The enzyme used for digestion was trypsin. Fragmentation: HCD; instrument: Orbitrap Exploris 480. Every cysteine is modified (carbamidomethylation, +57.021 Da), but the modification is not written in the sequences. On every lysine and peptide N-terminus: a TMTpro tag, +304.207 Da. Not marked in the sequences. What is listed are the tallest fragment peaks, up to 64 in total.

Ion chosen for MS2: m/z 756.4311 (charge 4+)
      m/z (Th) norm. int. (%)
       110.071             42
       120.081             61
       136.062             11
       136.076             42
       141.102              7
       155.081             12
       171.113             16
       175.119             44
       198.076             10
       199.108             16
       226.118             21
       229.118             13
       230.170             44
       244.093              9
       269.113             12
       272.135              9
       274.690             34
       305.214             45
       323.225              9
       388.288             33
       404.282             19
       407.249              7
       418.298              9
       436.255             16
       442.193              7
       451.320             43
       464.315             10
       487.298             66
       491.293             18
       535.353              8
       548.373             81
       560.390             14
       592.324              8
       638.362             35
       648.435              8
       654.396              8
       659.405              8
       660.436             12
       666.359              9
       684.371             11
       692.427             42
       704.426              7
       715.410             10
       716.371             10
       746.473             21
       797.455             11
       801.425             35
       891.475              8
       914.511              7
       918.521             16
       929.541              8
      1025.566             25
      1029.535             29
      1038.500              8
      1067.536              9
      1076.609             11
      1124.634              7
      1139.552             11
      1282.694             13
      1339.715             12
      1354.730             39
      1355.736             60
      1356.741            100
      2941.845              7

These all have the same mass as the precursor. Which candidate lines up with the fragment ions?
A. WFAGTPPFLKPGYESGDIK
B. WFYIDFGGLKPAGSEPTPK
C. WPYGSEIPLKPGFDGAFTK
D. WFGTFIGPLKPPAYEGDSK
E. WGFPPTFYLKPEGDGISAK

Answer: B (WFYIDFGGLKPAGSEPTPK). Count the b and y ions that match: 3 for A, 10 for B, 2 for C, 3 for D and 2 for E.

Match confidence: 0.90
Labelled peaks: y1 = 451.320, y2 = 548.373, y2^2+ = 274.690, y4 = 746.473, b1 = 491.293, b2 = 638.362, b3 = 801.425, b4 = 914.511, b5 = 1029.535, b10^2+ = 918.521, internal PAG = 226.118, internal PAGSE = 442.193, internal GGLK = 660.436, imm F = 120.081, imm Y = 136.076, cleaved tag = 305.214